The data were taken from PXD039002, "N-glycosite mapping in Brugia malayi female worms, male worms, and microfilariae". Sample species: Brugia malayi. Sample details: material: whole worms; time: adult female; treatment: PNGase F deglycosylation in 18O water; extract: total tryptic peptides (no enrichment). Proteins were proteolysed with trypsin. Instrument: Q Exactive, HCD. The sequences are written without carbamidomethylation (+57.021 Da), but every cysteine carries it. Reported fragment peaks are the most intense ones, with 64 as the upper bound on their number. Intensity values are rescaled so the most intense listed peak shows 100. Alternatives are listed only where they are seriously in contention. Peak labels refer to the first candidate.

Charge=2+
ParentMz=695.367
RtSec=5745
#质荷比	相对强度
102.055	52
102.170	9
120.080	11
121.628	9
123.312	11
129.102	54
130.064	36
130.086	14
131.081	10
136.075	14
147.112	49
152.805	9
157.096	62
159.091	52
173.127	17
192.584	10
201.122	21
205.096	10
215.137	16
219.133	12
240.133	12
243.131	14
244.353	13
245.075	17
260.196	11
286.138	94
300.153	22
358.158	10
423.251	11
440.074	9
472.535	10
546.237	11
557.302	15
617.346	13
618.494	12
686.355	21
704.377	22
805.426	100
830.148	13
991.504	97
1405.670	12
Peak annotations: imm. E 102.055, a2 129.102, y1-NH3 130.086, y1 147.112, b2 157.096, imm. W 159.091, int SL-CO 173.127, int SL 201.122, int EL-CO 215.137, int EL 243.131, int DE 245.075, y2 260.196, b3 286.138, int GEL 300.153, int LDE 358.158, y5 617.346, y6 704.377, y7 805.426, y8 991.504
Proposed peptide: VGELWTSLDELK, probability 0.99
Backbone bonds with an ion: 8 of 11 | Stretches of unproven order: V1-G2, L8-E10